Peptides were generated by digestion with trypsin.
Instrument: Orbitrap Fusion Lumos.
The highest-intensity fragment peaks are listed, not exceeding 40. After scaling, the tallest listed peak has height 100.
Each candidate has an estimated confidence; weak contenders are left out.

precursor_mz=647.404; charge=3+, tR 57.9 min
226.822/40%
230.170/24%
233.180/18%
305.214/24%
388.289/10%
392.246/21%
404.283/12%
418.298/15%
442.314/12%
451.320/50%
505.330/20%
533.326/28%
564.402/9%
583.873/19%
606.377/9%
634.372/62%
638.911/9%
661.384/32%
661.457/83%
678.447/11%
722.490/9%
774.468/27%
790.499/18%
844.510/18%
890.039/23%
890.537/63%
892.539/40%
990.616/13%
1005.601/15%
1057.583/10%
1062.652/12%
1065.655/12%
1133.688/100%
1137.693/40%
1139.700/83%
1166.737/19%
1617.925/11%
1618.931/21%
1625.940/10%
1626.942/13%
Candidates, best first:
* (+304.21)-LDQLPADK(+304.21)K(+304.21) (confident)
PTMs: a TMTpro tag on the N-terminus, a TMTpro tag on K8 and a TMTpro tag on K9 | Formula: C69[13C]21H153N15[15N]6O24 | Monoisotopic mass: 1939.1924 Da | Bond coverage: 6 of 8 | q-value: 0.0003 | Neutral mass: 1939.190 Da | Residues the ladder does not order: P5-D7
Labelled peaks: 305.214 = tag ion, 418.298 = b_1, 442.314 = y_2²⁺, 451.320 = y_1, 505.330 = a_2, 533.326 = b_2, 583.873 = y_5²⁺, 661.384 = b_3, 774.468 = b_4, 1057.583 = b_7, 1166.737 = y_5